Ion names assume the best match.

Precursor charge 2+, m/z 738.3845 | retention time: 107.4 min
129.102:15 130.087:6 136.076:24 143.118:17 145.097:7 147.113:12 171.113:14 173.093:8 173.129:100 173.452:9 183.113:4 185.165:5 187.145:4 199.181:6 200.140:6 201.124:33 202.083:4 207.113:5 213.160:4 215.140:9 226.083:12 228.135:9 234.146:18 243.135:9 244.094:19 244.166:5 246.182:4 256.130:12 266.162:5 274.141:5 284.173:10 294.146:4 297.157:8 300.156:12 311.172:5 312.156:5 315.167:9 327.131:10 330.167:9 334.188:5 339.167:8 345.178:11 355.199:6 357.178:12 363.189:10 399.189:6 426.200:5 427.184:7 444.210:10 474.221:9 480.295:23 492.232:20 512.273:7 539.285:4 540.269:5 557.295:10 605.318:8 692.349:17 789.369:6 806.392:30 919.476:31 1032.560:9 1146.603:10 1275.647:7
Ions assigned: 173.129 a2; 201.124 b2; 919.476 y8; 806.392 y7; 492.232 y4; 244.094 EN internal; 234.146 y2; 692.349 y6; 129.102 y1-18; 357.178 IEN internal; 147.113 y1; 226.083 EN-18 internal; 345.178 y3-18; 444.210 b4; 1146.603 y10; 557.295 b5; 363.189 y3; 1032.560 y9; 228.135 NL internal; 315.167 LNS internal; 474.221 y4-18; 243.135 IE internal; 215.140 IE-28 internal; 330.167 b3; 297.157 LNS-18 internal; 605.318 y5; 339.167 IEN-18 internal; 1275.647 y11; 427.184 b4-17; 130.087 y1-17; 789.369 y7-17; 200.140 NL-28 internal; 312.156 b3-18; 426.200 b4-18; 540.269 b5-17; 202.083 NS internal; 539.285 b5-18; 183.113 b2-18
Assignment: SIENLLNSIEESK
Estimated probability: 0.99
Not ruled out: none in contention
Molecular formula: C62H106N16O25
Matched intensity: 70%
Backbone bonds with an ion: 11 of 12
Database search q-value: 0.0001
From protein: DNA ligase (ligA, Q8RI94)
Species: Fusobacterium nucleatum
Precursor neutral mass: 1474.754 Da
Order not shown by the fragments: S1-I2

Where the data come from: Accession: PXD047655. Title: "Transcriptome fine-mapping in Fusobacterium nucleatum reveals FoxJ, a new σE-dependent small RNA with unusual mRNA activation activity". This sample is of Fusobacterium nucleatum subsp. nucleatum ATCC 23726 origin. Sample conditions: strain: ATCC 23726; material: cells; genome: NZ_CP028109.1. The digest was prepared with trypsin. Run on Orbitrap Fusion, fragmented with HCD.